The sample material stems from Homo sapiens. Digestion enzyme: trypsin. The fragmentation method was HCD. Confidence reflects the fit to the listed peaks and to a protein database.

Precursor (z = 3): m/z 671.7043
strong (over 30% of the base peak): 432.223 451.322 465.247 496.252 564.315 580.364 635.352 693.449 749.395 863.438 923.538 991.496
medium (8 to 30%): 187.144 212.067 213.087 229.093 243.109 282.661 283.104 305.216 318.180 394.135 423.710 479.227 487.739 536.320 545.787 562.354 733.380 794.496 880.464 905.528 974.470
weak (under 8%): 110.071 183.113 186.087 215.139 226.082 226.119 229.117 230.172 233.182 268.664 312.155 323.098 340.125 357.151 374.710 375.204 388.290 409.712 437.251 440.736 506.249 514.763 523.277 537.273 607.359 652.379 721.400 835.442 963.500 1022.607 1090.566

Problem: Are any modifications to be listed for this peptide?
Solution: Modified: yes (a TMTpro tag on the N-terminus, carbamidomethylation on C1 and a TMTpro tag on K12).

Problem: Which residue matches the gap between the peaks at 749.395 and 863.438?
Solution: gap=114.043; residue=asparagine (N); residue mass=114.043

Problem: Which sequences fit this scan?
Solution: (+304.21)-C(+57.02)VANNQVETLEK(+304.21) [0.99]

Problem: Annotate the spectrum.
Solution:
580.364: y2
564.315: b2
635.352: b3
451.322: y1
749.395: b4
465.247: b1
863.438: b5
991.496: b6
693.449: y3
923.538: y5
794.496: y4
562.354: y2-H2O
229.093: internal NN
187.144: internal TL-CO
905.528: y5-H2O
536.320: a2
243.109: internal NQ
305.216: cleaved tag
974.470: b6-NH3
1022.607: y6
186.087: internal AN
963.500: a6
229.117: internal VE
1090.566: b7
215.139: internal TL
357.151: internal NNQ
437.251: a1
607.359: a3
835.442: a5
721.400: a4

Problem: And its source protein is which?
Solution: Leucine-rich PPR motif-containing protein, mitochondrial (LRPPRC, P42704), residues 930 to 941.

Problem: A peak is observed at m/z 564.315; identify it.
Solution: m/z 564.315 is assigned as b2, that is, the first 2 residues (CV), charge 1+.